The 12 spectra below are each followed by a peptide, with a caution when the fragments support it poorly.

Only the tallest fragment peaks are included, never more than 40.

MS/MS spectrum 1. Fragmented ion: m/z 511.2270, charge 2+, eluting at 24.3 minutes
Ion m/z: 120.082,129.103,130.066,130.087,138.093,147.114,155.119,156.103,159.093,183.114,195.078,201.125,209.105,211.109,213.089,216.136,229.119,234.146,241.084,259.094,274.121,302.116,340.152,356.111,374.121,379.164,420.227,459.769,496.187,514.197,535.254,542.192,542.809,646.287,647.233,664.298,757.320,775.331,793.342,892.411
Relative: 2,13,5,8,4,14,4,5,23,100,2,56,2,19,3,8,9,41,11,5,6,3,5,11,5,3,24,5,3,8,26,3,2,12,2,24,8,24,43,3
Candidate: EVEEN(deam)WSK [confident]
PTMs: deamidation on N5
Assigned peaks: 201.125 a2 | 793.342 y6 | 234.146 y2 | 535.254 y4 | 664.298 y5 | 420.227 y3 | 775.331 y6-18 | 159.093 Imm-W | 211.109 b2-18 | 147.114 y1 | 129.103 y1-18 | 646.287 y5-18 | 356.111 int EEN(deam)-18 | 241.084 int EE-18 | 229.119 b2 | 130.087 y1-17 | 216.136 y2-18 | 274.121 int WS | 374.121 int EEN(deam) | 259.094 int EE | 340.152 b3-18 | 302.116 int N(deam)W | 892.411 y7

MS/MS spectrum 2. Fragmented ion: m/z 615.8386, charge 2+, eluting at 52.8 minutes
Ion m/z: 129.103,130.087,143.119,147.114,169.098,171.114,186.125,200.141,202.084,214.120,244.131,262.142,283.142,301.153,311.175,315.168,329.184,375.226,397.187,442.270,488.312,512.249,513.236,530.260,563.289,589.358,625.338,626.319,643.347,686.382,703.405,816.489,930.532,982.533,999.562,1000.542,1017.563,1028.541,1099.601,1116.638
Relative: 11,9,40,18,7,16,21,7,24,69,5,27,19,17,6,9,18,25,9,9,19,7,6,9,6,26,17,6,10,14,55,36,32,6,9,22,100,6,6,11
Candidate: (carb)-AVSNINTLLDK [leaning]
Assigned peaks: 1017.563 y9 | 214.120 b2 | 703.405 y6 | 816.489 y7 | 930.532 y8 | 262.142 y2 | 589.358 y5 | 375.226 y3 | 202.084 int SN | 1000.542 y9-17 | 186.125 a2 | 283.142 b3-18 | 488.312 y4 | 329.184 int INT | 147.114 y1 | 301.153 b3 | 686.382 y6-17 | 1116.638 y10 | 129.103 y1-18 | 315.168 int SNI | 397.187 b4-18 | 130.087 y1-17 | 442.270 int INTL | 999.562 y9-18 | 1099.601 y10-17 | 311.175 int INT-18 | 244.131 y2-18

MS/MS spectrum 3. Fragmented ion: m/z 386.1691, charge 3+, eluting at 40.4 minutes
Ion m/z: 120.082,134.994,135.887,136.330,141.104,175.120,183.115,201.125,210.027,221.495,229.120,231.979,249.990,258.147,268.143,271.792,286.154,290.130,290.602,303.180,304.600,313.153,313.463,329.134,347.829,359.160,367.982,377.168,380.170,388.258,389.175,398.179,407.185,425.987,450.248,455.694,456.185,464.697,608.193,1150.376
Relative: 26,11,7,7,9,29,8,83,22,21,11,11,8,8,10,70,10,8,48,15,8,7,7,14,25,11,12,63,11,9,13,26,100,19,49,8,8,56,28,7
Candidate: DLDPEVFQR, carrying a calcium ion in place of two protons (+37.947 Da) at an undetermined site [fairly confident]
Assigned peaks: 407.185 y6^2+ | 201.125 a2 | 271.792 y6^3+ | 464.697 y7^2+ | 450.248 y3 | 175.120 y1 | 608.193 b5 | 120.082 Imm-F | 398.179 y6-18^2+ | 347.829 y8^3+ | 303.180 y2 | 229.120 b2 | 380.170 prec-18^3+ | 286.154 y2-17 | 456.185 y7-17^2+ | 455.694 y7-18^2+

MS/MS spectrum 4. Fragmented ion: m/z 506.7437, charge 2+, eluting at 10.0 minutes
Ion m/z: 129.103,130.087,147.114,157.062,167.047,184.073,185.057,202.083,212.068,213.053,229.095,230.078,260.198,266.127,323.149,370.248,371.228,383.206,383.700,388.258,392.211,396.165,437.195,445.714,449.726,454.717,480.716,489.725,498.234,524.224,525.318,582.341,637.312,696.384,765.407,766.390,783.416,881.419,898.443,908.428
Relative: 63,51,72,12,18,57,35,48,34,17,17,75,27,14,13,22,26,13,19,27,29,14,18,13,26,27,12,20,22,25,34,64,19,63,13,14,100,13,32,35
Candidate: NN(deam)SNGHQLK [fairly confident]; or N(deam)NSNGHQLK [doubtful]
Too few site-determining ions to place the modification firmly.
PTMs: deamidation on N2
Assigned peaks, assuming the first: 783.416 y7 | 230.078 b2 | 147.114 y1 | 582.341 y5 | 696.384 y6 | 129.103 y1-18 | 130.087 y1-17 | 202.083 a2 | 212.068 b2-18 | 525.318 y4 | 898.443 y8 | 392.211 y7^2+ | 388.258 y3 | 260.198 y2 | 449.726 y8^2+ | 371.228 y3-17 | 370.248 y3-18 | 498.234 prec-17^2+ | 383.700 y7-17^2+ | 437.195 int NGHQ | 213.053 b2-17 | 766.390 y7-17 | 396.165 int SNGH | 266.127 int HQ | 881.419 y8-17 | 323.149 int GHQ | 765.407 y7-18 | 383.206 y7-18^2+

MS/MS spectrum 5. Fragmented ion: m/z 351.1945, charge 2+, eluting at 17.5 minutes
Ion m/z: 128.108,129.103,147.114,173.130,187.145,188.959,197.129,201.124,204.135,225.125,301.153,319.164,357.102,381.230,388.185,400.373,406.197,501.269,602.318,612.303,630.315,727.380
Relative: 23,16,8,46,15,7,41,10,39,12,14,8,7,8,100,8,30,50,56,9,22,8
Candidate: unassigned

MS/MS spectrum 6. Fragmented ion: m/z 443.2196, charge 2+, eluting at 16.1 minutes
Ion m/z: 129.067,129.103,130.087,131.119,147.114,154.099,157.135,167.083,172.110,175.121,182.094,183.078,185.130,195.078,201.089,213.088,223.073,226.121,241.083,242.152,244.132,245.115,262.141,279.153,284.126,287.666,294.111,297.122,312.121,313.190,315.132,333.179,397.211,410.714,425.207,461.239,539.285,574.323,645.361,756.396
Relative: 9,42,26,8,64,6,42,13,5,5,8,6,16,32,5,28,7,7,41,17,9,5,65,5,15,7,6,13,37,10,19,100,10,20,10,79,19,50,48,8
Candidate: EE(-h2o)ALQADK [tentative]; or E(-h2o)EALQADK [tentative]
Too few site-determining ions to place the modification firmly.
Assigned peaks, assuming the first: 333.179 y3 | 461.239 y4 | 262.141 y2 | 147.114 y1 | 574.323 y5 | 645.361 y6 | 157.135 int AL-28 | 129.103 y1-18 | 241.083 b2 | 312.121 b3 | 213.088 a2 | 130.087 y1-17 | 315.132 int QAD | 242.152 int LQ | 185.130 int AL | 284.126 a3 | 313.190 int ALQ | 397.211 a4 | 425.207 b4 | 244.132 y2-18 | 756.396 y7 | 223.073 b2-18 | 287.666 y5^2+ | 183.078 int E(-h2o)A | 294.111 b3-18 | 279.153 y5-17^2+ | 245.115 y2-17

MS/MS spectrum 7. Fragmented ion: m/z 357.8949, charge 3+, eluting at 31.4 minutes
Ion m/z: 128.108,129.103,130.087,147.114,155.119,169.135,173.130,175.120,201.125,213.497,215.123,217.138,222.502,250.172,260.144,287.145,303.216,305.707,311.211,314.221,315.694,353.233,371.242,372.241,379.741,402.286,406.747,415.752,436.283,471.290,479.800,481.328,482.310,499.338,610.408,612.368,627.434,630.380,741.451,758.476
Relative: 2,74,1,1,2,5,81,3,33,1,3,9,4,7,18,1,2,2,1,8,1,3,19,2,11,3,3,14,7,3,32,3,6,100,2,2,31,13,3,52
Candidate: ISIMKPVRK [confident]
PTMs: none | Termini: one end was not made by the enzyme
Assigned peaks: 499.338 y4 | 173.130 a2 | 129.103 y1-18 | 758.476 y6 | 201.125 b2 | 479.800 y8^2+ | 627.434 y5 | 260.144 int MK | 379.741 y6^2+ | 314.221 y5^2+ | 436.283 y7^2+ | 250.172 y4^2+ | 482.310 y4-17 | 471.290 y8-17^2+ | 741.451 y6-17 | 402.286 y3 | 481.328 y4-18 | 353.233 int PVR | 610.408 y5-17 | 303.216 y2 | 305.707 y5-17^2+ | 147.114 y1 | 130.087 y1-17

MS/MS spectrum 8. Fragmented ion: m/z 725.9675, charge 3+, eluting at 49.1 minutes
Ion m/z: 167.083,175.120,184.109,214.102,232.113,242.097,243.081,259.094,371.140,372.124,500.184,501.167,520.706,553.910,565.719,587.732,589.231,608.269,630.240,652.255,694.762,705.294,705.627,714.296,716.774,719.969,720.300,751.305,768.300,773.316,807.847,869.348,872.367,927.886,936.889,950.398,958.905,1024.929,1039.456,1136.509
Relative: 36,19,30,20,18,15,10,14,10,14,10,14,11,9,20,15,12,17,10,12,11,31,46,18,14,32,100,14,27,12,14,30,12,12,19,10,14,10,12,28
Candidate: QMEELIEEPGLTC(cam)C(cam)IC(cam)R and a calcium ion in place of two protons (+37.947 Da), position not fixed by the fragments [fairly confident]
Assigned peaks: 720.300 prec-17^3+ | 719.969 prec-18^3+ | 869.348 y6 | 1136.509 y9 | 768.300 y5 | 175.120 y1 | 232.113 a2 | 608.269 y4 | 242.097 b2-18 | 716.774 y11^2+ | 501.167 b4-17 | 372.124 b3-17 | 958.905 y15^2+ | 259.094 int EE | 773.316 y12^2+ | 1039.456 y8 | 243.081 b2-17 | 950.398 y15-17^2+ | 371.140 b3-18 | 500.184 b4-18

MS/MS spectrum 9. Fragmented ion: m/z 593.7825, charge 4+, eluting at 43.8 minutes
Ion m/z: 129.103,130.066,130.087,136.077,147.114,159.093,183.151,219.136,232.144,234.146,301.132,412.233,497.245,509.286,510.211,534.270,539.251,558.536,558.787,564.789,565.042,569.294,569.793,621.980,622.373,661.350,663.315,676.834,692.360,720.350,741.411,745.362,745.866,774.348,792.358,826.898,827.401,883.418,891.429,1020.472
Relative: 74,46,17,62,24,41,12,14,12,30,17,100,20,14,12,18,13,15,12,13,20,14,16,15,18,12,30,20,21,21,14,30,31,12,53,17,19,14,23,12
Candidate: RATT(ph)PLYHGFKEVEENWSK [leaning]; or RAT(ph)TPLYHGFKEVEENWSK [doubtful]
Too few site-determining ions to place the modification firmly.
Assigned peaks, assuming the first: 412.233 b4-98 | 129.103 y1-18 | 136.077 Imm-Y | 792.358 y6 | 159.093 Imm-W | 745.866 y12^2+ 13C | 663.315 y5 | 234.146 y2 | 745.362 y12^2+ | 147.114 y1 | 891.429 y7 | 720.350 b6 | 692.360 b12-98^2+ | 676.834 b11^2+ | 497.245 y12^3+ | 827.401 y13^2+ 13C | 534.270 y4 | 622.373 b6-98 | 301.132 int YH | 130.087 y1-17 | 826.898 y13^2+ | 883.418 b7 | 509.286 b5-98 | 569.294 prec-98^4+ | 539.251 b9^2+ | 510.211 b4 | 774.348 y6-18 | 1020.472 b8

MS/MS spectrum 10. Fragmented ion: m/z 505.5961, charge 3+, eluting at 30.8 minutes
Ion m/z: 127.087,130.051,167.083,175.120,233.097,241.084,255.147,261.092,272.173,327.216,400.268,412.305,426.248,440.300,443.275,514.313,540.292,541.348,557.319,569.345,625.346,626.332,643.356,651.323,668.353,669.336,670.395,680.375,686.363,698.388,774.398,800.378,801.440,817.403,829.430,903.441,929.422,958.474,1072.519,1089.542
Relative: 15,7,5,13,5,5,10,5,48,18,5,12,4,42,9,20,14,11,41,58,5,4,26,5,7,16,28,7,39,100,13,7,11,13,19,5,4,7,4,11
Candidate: RVALEEMENK(carb)PR [fairly confident]
PTMs: carbamylation on K10
Assigned peaks: 698.388 b6 | 569.345 b5 | 272.173 y2 | 440.300 b4 | 557.319 y4 | 686.363 y5 | 670.395 a6 | 829.430 b7 | 327.216 b3 | 669.336 y5-17 | 540.292 y4-17 | 175.120 y1 | 817.403 y6 | 412.305 a4 | 541.348 a5 | 801.440 a7 | 255.147 y2-17 | 443.275 y3 | 800.378 y6-17 | 668.353 y5-18 | 958.474 b8 | 680.375 b6-18 | 261.092 int EM | 233.097 int EM-28 | 426.248 y3-17 | 1072.519 b9 | 929.422 y7-17

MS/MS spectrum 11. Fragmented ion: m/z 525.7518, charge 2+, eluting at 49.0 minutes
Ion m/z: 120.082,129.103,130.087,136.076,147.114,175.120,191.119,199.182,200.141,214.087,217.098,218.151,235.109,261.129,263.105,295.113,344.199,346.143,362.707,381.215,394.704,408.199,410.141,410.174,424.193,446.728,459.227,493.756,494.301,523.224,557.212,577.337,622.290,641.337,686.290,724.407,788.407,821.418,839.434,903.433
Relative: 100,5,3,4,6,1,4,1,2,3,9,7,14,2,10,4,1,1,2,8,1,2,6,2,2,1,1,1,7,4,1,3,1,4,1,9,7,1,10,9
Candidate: FDFM(ox)LYAK [confident]
PTMs: oxidation on M4
Assigned peaks: 120.082 Imm-F | 235.109 a2 | 839.434 y7-64 | 263.105 b2 | 724.407 y6-64 | 903.433 y7 | 381.215 y3 | 788.407 y6 | 494.301 y4 | 218.151 y2 | 410.141 int DFM(ox) | 147.114 y1 | 129.103 y1-18 | 295.113 int FM(ox) | 136.076 Imm-Y | 641.337 y5 | 523.224 int DFM(ox)L | 577.337 y5-64 | 130.087 y1-17 | 408.199 int FM(ox)L | 410.174 b3 | 424.193 int M(ox)LY | 362.707 y6-64^2+ | 200.141 y2-18 | 261.129 int M(ox)L | 394.704 y6^2+ | 557.212 b4 | 493.756 prec-64^2+

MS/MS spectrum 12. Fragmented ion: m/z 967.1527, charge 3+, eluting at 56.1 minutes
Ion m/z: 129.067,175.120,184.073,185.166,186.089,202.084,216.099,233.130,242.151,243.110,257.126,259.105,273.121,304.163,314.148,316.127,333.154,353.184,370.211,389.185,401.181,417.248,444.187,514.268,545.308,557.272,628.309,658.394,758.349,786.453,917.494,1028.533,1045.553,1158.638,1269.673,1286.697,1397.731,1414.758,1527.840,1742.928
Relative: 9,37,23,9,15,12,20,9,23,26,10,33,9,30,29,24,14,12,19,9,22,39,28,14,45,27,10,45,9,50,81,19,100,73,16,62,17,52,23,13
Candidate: (carb)-SAGGQLNSSGPSASQLQQLQMQLQLER [fairly confident]
PTMs: carbamylation on the N-terminus
Assigned peaks: 1045.553 y8 | 917.494 y7 | 1158.638 y9 | 1286.697 y10 | 1414.758 y11 | 786.453 y6 | 658.394 y5 | 545.308 y4 | 417.248 y3 | 175.120 y1 | 259.105 b3 | 304.163 y2 | 314.148 int AGGQ | 444.187 b5 | 557.272 b6 | 243.110 int GGQ | 316.127 b4 | 1527.840 y12 | 184.073 b2-18 | 242.151 int QL | 216.099 int SQ | 1028.533 y8-17 | 370.211 int QLQ | 1397.731 y11-17 | 1269.673 y10-17 | 186.089 int GQ | 1742.928 y14 | 202.084 b2 | 257.126 int QQ | 758.349 b8 | 129.067 int AG

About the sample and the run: The sample was digested using trypsin. The measurements used Orbitrap Exploris 480 as the mass spectrometer and HCD for fragmentation.